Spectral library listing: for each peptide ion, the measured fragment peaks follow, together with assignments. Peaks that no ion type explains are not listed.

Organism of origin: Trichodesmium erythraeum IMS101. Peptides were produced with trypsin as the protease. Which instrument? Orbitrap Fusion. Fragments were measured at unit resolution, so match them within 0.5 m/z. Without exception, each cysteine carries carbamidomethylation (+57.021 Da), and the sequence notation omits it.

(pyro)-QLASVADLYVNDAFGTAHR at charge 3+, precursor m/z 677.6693
mass: 136.1, y: 23, assignment: imm Y
mass: 175.2, y: 13, assignment: y1
mass: 197.2, y: 16, assignment: a2
mass: 225.1, y: 8, assignment: b2
mass: 268.1, y: 8, assignment: a3
mass: 277.2, y: 8, assignment: b6^2
mass: 296.1, y: 17, assignment: b3
mass: 312.2, y: 8, assignment: y2
mass: 355.2, y: 15, assignment: a4
mass: 365.1, y: 49, assignment: y3-18 or b4-18
mass: 383.2, y: 30, assignment: y3 or b4
mass: 454.2, y: 6, assignment: a5
mass: 484.2, y: 7, assignment: y4
mass: 541.2, y: 56, assignment: y5
mass: 542.3, y: 15, assignment: y5 M+1
mass: 544.2, y: 7, assignment: y10^2
mass: 688.3, y: 43, assignment: y6
mass: 689.3, y: 14, assignment: y6 M+1
mass: 759.4, y: 61, assignment: y7
mass: 760.3, y: 20, assignment: y7 M+1
mass: 874.4, y: 40, assignment: y8
mass: 875.4, y: 16, assignment: y8 M+1
mass: 970.4, y: 7, assignment: y9-18
mass: 971.4, y: 14, assignment: y9-17
mass: 972.4, y: 6, assignment: y9-17 M+1
mass: 988.4, y: 100, assignment: y9
mass: 1070.5, y: 10, assignment: y10-17
mass: 1087.5, y: 72, assignment: y10
mass: 1088.5, y: 38, assignment: y10 M+1
mass: 1250.5, y: 29, assignment: y11
mass: 1251.6, y: 20, assignment: y11 M+1
Assignment confidence: secure

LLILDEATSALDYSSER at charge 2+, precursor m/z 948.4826
mass: 136.1, y: 17, assignment: imm Y
mass: 175.1, y: 15, assignment: y1
mass: 199.1, y: 64, assignment: a2
mass: 227.2, y: 100, assignment: b2
mass: 312.2, y: 18, assignment: a3
mass: 340.2, y: 26, assignment: b3
mass: 600.2, y: 13, assignment: y11^2
mass: 641.2, y: 51, assignment: y5
mass: 642.3, y: 26, assignment: y5 M+1
mass: 738.3, y: 14, assignment: y6-18
mass: 756.3, y: 25, assignment: y6
mass: 869.3, y: 20, assignment: y7
mass: 1027.4, y: 41, assignment: y9
mass: 1028.5, y: 19, assignment: y9 M+1
mass: 1111.5, y: 13, assignment: y10-17
mass: 1128.5, y: 48, assignment: y10
mass: 1199.5, y: 31, assignment: y11
mass: 1328.6, y: 20, assignment: y12
mass: 1443.7, y: 20, assignment: y13
Assignment confidence: secure

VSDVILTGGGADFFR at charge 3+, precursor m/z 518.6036
mass: 159.1, y: 32, assignment: a2
mass: 175.1, y: 28, assignment: y1
mass: 187.1, y: 32, assignment: b2
mass: 274.1, y: 11, assignment: a3
mass: 302.1, y: 74, assignment: b3
mass: 305.2, y: 15, assignment: y2-17
mass: 322.2, y: 19, assignment: y2
mass: 328.2, y: 13, assignment: y5^2
mass: 373.2, y: 28, assignment: a4
mass: 385.1, y: 11, assignment: y7^2
mass: 401.1, y: 53, assignment: b4
mass: 402.2, y: 11, assignment: b4 M+1
mass: 414.2, y: 13, assignment: y8^2
mass: 469.2, y: 93, assignment: y3
mass: 470.2, y: 19, assignment: y3 M+1
mass: 486.2, y: 23, assignment: a5 or b11^2
mass: 514.3, y: 28, assignment: b5
mass: 584.2, y: 94, assignment: y4
mass: 585.2, y: 29, assignment: y4 M+1
mass: 655.3, y: 29, assignment: y5
mass: 712.3, y: 36, assignment: y6
mass: 769.3, y: 83, assignment: y7
mass: 770.3, y: 28, assignment: y7 M+1
mass: 826.3, y: 100, assignment: y8
mass: 827.3, y: 61, assignment: y8 M+1
mass: 927.4, y: 60, assignment: y9
mass: 928.4, y: 28, assignment: y9 M+1
Assignment confidence: secure